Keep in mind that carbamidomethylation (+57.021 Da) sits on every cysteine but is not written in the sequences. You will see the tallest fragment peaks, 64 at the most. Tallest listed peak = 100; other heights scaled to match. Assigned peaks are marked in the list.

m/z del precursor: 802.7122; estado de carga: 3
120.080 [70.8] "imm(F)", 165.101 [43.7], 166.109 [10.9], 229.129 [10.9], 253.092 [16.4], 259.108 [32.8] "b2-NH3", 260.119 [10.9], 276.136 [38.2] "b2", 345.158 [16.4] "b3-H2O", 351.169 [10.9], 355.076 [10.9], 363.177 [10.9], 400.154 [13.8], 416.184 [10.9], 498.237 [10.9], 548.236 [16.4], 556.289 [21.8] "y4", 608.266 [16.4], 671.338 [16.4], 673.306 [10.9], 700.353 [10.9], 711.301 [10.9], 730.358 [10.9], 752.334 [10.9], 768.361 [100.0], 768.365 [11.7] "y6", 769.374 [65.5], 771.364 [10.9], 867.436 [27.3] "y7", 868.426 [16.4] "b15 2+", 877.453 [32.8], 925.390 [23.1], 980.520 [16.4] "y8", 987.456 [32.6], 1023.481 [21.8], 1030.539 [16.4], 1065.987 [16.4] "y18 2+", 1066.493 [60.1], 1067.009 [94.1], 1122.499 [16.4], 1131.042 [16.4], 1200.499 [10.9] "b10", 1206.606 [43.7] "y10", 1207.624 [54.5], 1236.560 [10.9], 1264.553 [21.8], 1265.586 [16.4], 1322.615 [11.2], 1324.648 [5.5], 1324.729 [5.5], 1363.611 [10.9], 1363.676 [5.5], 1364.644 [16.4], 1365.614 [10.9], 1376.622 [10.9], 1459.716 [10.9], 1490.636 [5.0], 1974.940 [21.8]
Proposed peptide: FQSAGYFFHDPELVPDFAYR
Certainty: probable
PTMs: none | Theoretical neutral mass: 2405.1117 Da | Error: +1.3 ppm | Intensity explained: 25% | Residues whose order the peaks leave open: F1-Q2, S3-D10, P11-E12, F17-R20

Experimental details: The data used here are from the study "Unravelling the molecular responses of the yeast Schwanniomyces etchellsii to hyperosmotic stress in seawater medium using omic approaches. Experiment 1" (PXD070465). Conditions of this sample: organism: Schwanniomyces etchellsii; strain: CECT 11406; material: yeast cells. The enzyme used for digestion was trypsin. MS/MS acquired on TripleTOF 6600+.